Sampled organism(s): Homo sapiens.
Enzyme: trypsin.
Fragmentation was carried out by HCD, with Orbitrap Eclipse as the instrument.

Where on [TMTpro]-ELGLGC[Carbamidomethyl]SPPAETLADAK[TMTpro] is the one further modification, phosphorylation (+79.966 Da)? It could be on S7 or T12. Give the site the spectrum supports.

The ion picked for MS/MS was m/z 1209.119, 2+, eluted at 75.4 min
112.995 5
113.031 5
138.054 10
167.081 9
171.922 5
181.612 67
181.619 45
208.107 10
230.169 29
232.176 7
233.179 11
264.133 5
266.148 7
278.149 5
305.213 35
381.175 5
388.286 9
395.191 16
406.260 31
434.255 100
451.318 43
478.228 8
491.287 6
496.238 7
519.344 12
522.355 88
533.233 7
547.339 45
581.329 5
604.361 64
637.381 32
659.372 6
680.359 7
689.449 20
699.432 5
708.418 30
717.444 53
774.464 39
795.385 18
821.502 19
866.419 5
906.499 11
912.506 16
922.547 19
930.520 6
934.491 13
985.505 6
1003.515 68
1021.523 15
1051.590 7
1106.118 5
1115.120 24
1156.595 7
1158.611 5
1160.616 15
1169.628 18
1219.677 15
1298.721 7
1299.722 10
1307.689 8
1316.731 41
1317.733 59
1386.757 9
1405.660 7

y6 at 922.547, y9 at 1219.677 and y10 at 1316.731 can be matched with the modification on S7, but not with it on T12. Site assignment: S7 ([TMTpro]-ELGLGC[Carbamidomethyl]S[Phospho]PPAETLADAK[TMTpro]).

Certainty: 99%
Fragment matches: 266.148 -> PPA internal; 305.213 -> tag ion; 395.191 -> PPAE internal; 406.260 -> a1; 434.255 -> b1; 451.318 -> y1; 496.238 -> PPAET internal; 519.344 -> a2; 522.355 -> y2; 547.339 -> b2; 604.361 -> b3; 637.381 -> y3; 689.449 -> a4; 699.432 -> b4-H2O; 708.418 -> y4; 717.444 -> b4; 774.464 -> b5; 821.502 -> y5; 906.499 -> a6; 922.547 -> y6; 934.491 -> b6; 1003.515 -> b7-H3PO4; 1051.590 -> y7; 1219.677 -> y9; 1298.721 -> y10-H2O; 1299.722 -> y10-H2O isotope; 1316.731 -> y10; 1317.733 -> y10 isotope